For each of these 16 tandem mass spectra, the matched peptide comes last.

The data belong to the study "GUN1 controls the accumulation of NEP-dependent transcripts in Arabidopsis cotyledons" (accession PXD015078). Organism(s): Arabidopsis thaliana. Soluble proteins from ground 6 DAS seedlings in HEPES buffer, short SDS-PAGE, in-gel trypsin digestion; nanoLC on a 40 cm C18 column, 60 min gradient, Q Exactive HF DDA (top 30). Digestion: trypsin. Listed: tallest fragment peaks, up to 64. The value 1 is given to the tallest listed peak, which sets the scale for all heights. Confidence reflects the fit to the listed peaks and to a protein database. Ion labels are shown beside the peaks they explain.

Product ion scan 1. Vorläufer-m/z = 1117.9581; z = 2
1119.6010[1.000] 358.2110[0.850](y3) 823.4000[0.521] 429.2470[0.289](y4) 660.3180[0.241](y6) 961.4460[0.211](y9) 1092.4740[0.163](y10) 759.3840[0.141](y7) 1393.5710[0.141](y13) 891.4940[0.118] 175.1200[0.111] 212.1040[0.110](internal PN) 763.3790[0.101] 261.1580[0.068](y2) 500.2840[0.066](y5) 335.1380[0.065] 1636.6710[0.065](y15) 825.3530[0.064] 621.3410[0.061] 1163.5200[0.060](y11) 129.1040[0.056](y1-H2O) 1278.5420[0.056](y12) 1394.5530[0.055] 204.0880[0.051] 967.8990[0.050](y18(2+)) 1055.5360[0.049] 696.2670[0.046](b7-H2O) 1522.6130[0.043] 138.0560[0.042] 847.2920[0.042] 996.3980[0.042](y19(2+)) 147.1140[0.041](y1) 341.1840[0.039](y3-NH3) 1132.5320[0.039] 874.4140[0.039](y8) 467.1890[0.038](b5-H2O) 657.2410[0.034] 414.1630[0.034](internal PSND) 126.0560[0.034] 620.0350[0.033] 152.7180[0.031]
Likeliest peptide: ENGPSNDQDDAMSDVC[+57.0215]AAPNK, 0.99

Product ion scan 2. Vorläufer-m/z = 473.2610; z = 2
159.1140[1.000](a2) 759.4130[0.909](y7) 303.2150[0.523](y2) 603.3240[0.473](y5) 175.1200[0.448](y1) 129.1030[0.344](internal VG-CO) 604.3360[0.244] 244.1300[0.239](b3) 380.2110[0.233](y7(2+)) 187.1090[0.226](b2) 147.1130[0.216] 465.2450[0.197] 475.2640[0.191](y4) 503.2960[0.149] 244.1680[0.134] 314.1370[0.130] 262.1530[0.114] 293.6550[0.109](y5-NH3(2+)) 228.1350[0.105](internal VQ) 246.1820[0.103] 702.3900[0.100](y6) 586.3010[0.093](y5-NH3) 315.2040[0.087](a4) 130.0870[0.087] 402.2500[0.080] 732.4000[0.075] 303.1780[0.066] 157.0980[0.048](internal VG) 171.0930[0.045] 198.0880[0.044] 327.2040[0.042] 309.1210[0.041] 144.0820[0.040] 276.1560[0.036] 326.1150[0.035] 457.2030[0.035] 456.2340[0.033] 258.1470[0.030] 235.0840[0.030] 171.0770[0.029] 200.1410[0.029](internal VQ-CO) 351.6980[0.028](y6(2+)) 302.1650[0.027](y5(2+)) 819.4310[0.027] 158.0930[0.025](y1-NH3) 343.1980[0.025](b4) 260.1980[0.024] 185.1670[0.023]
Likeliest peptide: SVGVQGDKR, 0.99

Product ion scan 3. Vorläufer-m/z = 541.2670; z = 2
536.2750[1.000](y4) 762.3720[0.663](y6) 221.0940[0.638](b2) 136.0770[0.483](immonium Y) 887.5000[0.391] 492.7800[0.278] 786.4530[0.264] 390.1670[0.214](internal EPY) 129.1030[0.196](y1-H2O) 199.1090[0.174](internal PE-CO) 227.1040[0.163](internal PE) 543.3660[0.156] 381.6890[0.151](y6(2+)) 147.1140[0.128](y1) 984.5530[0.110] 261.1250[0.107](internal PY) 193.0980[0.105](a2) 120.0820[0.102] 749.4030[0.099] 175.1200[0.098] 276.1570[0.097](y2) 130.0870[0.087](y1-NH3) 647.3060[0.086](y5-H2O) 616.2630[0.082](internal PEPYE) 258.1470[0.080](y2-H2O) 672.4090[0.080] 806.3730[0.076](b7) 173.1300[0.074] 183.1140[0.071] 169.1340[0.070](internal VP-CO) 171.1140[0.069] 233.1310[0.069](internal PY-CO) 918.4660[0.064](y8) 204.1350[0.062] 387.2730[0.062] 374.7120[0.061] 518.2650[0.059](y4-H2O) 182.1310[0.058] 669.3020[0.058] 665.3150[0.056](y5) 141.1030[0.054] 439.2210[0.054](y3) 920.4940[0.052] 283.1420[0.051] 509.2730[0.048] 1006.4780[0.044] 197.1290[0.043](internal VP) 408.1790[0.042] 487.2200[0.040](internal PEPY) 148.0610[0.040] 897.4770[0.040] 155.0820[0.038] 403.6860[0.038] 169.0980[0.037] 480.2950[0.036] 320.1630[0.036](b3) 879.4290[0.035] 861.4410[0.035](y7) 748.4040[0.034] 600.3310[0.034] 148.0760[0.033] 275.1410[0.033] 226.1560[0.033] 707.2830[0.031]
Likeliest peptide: YGVPEPYEK, 0.99

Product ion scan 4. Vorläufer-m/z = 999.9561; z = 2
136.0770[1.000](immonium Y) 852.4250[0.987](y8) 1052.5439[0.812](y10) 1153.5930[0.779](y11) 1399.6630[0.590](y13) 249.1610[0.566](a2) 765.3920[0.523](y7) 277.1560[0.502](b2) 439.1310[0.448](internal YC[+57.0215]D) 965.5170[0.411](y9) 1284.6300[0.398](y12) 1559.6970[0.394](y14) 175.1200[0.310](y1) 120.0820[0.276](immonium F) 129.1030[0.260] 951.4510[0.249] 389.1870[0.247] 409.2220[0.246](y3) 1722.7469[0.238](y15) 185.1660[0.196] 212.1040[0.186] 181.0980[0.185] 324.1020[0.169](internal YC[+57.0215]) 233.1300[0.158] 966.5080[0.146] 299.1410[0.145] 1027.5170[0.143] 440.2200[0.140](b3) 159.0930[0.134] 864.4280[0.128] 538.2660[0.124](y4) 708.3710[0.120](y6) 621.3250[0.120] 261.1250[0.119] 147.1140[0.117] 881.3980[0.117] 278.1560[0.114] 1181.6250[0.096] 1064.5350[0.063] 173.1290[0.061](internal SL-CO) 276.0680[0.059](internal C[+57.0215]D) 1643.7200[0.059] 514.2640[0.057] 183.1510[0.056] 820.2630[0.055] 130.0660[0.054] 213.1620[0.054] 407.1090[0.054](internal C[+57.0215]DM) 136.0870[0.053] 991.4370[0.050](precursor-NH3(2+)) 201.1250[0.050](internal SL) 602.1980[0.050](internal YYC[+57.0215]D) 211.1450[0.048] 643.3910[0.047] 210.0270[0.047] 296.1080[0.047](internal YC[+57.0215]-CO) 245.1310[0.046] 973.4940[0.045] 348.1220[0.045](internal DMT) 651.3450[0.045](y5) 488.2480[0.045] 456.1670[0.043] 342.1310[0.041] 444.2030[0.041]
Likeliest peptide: LYYC[+57.0215]DMTSLSGGLESFR, 0.99

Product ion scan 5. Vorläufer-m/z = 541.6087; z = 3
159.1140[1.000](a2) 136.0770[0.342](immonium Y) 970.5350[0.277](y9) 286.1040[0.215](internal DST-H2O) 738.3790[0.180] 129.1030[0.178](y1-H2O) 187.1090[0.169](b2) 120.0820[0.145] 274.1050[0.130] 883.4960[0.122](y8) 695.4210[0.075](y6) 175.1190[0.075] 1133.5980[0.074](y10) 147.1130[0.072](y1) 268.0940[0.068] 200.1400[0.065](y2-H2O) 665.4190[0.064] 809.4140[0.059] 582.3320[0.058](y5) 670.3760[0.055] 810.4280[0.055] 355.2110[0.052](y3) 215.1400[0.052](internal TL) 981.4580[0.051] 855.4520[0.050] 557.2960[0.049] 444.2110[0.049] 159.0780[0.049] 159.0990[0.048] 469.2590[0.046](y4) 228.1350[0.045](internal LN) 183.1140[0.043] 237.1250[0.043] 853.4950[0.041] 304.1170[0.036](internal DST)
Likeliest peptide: SVDSTYSSTLLNHAK, 0.99

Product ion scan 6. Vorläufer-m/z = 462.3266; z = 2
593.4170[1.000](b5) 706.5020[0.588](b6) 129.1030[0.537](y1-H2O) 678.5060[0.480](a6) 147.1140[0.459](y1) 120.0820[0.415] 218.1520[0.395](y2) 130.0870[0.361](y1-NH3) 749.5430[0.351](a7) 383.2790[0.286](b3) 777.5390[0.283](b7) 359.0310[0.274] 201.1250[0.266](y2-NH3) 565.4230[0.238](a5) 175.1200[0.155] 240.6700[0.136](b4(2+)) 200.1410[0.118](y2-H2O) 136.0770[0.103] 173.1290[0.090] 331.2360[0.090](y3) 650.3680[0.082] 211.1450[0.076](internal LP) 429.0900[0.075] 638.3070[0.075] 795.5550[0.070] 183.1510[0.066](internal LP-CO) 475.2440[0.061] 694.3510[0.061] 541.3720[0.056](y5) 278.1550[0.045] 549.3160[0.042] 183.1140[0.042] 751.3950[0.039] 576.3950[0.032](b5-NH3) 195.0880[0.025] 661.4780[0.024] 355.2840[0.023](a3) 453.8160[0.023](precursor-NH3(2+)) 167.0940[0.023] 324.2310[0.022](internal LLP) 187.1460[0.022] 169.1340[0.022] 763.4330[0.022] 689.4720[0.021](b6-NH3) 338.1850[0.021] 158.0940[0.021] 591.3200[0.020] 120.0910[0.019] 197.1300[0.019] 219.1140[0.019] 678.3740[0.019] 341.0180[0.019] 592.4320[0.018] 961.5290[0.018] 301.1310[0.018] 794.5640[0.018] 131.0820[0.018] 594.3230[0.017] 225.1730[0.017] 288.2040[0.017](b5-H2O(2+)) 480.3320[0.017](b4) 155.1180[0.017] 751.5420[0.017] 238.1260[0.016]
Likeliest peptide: RLLPLLAK, 0.99

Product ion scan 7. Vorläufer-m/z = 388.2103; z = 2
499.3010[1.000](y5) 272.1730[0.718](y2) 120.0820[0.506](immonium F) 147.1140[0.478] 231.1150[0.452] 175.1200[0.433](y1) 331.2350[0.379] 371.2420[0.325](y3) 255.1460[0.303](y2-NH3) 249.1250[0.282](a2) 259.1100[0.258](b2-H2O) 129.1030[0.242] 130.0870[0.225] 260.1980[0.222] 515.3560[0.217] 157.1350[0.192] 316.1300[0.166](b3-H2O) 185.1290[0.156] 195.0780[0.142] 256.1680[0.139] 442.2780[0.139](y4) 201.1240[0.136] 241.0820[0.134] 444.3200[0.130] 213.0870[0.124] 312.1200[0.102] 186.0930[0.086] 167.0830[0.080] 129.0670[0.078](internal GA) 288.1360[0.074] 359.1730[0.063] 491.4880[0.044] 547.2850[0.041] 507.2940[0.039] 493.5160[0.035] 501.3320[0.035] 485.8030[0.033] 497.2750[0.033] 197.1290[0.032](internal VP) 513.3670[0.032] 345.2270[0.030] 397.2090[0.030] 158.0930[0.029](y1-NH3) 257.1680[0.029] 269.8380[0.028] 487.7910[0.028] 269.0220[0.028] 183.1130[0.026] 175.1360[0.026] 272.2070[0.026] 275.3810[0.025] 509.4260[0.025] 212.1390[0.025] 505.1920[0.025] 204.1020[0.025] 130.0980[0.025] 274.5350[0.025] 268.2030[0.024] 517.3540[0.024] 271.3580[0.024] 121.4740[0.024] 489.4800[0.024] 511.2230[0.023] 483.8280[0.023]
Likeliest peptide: EFGAVPR, 0.99

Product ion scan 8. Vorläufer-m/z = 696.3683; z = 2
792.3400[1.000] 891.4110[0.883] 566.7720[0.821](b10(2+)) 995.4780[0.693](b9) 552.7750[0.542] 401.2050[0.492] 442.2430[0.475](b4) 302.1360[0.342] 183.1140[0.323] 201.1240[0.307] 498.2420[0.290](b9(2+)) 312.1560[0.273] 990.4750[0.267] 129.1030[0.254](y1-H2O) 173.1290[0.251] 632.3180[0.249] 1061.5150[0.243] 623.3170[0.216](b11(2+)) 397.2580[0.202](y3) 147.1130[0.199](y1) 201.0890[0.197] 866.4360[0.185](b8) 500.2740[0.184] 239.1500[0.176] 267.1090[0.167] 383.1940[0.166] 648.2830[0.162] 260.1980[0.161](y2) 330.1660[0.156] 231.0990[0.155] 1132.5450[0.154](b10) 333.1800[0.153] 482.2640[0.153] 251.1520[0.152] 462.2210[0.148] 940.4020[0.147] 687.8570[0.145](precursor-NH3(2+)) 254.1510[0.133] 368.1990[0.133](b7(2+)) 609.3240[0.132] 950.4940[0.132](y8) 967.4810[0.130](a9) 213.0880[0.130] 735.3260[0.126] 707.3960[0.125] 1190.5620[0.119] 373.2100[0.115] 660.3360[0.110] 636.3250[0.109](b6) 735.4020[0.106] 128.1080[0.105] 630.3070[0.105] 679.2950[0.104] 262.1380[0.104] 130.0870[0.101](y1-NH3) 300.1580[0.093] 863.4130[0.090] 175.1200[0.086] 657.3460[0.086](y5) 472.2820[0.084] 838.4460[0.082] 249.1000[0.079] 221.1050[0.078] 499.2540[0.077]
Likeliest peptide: RGLDGHVMEHLK, 0.99

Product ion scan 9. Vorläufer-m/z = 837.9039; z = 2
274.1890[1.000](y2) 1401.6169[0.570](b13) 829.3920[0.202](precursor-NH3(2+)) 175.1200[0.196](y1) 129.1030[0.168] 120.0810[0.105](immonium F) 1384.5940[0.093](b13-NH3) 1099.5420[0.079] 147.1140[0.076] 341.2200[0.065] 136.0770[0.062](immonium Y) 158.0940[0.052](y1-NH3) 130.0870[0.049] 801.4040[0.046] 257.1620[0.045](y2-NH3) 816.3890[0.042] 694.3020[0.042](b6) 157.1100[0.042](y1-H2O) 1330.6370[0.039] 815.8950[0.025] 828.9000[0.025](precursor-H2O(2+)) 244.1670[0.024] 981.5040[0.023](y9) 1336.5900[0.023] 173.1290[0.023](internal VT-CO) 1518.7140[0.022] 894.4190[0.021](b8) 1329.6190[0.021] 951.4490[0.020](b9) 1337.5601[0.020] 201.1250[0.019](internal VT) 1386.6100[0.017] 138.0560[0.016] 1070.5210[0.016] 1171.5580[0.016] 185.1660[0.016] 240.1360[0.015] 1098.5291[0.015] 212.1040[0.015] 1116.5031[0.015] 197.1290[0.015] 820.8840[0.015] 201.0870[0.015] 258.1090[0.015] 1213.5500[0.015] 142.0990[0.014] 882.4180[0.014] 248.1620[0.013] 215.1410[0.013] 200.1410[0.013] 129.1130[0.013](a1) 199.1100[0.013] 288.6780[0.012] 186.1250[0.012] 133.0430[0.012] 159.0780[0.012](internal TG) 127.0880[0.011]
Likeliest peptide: RGGYMEVTGFTSDVR, 0.99

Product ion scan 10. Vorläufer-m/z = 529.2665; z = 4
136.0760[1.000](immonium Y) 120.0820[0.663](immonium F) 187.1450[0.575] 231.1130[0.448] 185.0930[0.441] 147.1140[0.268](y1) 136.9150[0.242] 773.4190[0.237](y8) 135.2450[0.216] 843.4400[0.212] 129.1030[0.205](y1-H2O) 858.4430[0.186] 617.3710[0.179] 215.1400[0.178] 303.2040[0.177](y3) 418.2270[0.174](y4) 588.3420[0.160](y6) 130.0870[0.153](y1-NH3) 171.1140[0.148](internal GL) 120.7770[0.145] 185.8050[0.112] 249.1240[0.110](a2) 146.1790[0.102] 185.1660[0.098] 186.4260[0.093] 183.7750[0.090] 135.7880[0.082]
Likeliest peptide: EFYEGLHSHLQNAGIDGVK, 0.90

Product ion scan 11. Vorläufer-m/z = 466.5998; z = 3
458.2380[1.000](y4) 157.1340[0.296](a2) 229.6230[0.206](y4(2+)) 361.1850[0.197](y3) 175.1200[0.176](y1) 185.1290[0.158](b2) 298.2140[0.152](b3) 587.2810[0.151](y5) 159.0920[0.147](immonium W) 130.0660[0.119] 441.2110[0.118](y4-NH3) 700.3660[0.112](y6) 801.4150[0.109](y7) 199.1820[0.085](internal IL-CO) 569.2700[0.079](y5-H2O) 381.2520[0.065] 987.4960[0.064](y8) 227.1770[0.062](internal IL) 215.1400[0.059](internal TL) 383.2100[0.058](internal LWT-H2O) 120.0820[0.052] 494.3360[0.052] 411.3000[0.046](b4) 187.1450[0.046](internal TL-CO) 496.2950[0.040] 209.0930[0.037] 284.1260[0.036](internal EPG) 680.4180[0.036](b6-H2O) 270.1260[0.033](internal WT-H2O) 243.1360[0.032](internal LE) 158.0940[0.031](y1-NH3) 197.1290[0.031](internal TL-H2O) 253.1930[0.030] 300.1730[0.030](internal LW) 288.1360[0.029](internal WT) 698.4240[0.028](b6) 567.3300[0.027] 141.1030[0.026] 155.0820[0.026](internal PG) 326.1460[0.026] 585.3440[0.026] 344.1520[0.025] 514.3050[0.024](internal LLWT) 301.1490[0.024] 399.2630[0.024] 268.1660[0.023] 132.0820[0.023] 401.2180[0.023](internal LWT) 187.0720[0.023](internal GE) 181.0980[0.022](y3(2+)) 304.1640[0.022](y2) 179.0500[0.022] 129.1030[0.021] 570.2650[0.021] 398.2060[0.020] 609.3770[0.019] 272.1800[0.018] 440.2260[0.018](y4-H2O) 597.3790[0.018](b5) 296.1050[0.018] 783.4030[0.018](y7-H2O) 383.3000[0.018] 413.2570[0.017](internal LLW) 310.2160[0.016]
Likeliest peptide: AILLWTLEPGER, 0.99

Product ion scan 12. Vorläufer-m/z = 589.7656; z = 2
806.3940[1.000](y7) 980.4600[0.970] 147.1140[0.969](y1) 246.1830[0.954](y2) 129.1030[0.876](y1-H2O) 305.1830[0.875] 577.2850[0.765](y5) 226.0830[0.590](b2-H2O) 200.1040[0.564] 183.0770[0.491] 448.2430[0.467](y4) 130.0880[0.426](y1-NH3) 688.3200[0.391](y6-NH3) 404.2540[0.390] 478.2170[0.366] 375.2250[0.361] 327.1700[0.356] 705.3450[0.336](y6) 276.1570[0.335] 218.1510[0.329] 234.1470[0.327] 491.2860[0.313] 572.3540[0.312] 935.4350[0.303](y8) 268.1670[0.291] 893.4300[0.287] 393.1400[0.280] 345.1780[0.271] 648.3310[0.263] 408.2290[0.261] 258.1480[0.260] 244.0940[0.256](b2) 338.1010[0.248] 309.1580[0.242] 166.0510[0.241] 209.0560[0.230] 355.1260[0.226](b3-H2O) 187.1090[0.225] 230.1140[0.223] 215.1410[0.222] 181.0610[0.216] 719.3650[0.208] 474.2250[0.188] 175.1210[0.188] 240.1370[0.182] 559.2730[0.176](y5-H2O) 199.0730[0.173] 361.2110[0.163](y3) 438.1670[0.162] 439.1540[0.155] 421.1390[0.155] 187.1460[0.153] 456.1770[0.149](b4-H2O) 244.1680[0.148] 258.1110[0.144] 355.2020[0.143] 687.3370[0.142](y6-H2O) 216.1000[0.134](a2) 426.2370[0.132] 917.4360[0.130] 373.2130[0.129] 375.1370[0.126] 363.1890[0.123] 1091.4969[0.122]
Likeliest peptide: ENETQESDVK, 0.99

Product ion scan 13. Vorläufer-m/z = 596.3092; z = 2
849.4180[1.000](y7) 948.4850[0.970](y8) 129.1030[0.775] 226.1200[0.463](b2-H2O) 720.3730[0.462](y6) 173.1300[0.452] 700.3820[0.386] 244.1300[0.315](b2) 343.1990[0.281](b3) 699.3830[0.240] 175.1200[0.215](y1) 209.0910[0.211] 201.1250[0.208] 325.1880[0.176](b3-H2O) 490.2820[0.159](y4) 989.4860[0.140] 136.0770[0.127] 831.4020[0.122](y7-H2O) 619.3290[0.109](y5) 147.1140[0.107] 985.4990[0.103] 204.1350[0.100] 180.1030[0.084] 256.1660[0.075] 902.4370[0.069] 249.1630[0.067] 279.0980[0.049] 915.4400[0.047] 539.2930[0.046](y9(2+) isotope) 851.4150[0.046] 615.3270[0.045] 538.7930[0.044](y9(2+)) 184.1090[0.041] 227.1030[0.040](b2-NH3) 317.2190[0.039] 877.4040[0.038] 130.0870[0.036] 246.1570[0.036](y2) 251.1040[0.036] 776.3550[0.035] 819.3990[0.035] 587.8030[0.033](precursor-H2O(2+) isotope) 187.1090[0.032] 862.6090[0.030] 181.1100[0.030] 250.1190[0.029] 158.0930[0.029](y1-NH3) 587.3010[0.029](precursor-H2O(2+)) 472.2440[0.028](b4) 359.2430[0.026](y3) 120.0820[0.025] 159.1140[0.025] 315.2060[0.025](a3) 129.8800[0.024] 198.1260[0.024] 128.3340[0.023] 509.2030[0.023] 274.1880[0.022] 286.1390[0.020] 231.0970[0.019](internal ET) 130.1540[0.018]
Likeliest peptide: DKVETEMIAR, 0.99

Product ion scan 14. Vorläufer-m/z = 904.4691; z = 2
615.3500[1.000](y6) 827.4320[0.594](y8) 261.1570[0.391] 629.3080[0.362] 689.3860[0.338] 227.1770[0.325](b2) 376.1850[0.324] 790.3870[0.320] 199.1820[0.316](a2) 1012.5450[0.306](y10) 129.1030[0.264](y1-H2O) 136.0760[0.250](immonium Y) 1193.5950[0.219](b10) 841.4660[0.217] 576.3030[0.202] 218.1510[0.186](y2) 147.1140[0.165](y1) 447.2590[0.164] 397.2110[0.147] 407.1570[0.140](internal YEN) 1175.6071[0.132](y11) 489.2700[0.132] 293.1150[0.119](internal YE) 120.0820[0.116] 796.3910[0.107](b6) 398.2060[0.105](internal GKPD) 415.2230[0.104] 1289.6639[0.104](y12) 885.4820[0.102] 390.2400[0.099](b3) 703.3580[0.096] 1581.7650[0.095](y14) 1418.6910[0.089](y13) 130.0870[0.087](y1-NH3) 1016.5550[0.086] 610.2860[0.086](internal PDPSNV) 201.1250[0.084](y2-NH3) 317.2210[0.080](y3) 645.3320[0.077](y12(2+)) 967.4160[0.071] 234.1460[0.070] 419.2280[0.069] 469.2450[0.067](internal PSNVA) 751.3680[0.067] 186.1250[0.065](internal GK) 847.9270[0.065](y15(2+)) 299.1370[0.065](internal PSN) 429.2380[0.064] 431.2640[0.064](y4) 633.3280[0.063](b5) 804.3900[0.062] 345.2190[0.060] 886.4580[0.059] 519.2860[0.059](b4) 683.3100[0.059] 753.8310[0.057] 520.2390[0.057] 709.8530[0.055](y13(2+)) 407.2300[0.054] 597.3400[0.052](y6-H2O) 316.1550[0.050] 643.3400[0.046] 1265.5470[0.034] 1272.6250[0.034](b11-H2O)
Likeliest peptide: ILYENYGKPDPSNVAK, 0.99

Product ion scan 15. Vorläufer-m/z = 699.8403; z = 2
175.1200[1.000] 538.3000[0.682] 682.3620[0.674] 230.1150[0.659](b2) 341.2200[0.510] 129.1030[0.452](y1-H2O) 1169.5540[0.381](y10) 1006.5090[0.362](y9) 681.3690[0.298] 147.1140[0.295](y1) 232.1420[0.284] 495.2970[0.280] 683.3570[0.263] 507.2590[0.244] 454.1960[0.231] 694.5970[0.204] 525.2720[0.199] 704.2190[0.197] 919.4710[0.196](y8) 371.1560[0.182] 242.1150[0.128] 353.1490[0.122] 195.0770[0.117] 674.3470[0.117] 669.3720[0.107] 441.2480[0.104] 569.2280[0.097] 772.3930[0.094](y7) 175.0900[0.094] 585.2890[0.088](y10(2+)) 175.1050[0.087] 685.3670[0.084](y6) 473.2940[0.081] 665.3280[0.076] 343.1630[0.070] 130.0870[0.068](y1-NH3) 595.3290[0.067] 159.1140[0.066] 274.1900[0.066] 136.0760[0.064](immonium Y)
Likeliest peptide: TQYSFSHDASKK, 0.99

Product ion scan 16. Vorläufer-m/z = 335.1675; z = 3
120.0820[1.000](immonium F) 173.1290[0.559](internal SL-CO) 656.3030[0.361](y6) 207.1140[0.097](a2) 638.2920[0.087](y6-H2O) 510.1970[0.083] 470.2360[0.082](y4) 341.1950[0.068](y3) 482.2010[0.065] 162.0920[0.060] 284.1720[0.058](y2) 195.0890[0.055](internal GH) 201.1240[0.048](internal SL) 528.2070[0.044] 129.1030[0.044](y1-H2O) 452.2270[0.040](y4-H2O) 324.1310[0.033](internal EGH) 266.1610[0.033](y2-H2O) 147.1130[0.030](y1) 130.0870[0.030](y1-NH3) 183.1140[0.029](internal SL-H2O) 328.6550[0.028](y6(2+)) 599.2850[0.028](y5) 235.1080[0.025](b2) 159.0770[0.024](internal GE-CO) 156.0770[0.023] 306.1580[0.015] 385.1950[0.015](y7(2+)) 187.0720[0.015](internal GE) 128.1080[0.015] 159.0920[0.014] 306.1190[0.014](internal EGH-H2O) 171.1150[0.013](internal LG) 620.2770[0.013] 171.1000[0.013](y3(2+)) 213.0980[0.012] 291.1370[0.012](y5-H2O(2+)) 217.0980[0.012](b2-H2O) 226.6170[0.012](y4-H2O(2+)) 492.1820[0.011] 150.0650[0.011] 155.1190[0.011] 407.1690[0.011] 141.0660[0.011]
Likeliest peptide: FSLGEEGHK, 0.99